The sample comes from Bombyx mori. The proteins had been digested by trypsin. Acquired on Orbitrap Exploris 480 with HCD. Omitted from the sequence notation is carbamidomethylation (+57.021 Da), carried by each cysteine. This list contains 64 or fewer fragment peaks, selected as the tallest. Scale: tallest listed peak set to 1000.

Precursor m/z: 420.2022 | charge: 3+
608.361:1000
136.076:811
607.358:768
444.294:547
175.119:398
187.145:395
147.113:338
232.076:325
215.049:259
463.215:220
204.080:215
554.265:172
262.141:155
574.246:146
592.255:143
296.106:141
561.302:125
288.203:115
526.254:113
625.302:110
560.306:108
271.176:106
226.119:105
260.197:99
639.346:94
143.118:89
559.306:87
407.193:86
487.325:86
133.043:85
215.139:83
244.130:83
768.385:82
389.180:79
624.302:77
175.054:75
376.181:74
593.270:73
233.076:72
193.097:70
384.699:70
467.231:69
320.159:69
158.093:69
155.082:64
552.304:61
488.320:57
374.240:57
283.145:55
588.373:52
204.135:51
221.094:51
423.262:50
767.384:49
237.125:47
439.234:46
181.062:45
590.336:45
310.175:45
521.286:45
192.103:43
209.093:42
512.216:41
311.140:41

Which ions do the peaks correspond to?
[(147.113, "y1 +K"), (262.141, "y2 +D"), (376.181, "y3 +N"), (463.215, "y4 +S"), (592.255, "y5 +E"), (244.130, "b2 +DK"), (407.193, "b3 +Y"), (554.265, "b4 +F"), (574.246, "y5-H2O"), (226.119, "b2-H2O"), (389.180, "b3-H2O"), (439.234, "KYF internal"), (136.076, "Imm-Y")]

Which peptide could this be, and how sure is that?
DKYFLESNDK
Estimated confidence: very strong, 99%

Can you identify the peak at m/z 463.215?
m/z 463.215: y4, the last 4 residues (SNDK), charge 1+.

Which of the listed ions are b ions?
b2, b3 and b4.

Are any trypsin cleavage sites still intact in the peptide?
1 left uncut: after K2.

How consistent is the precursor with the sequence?
Calculation gives m/z 420.2032, hence an error of -2.3 ppm.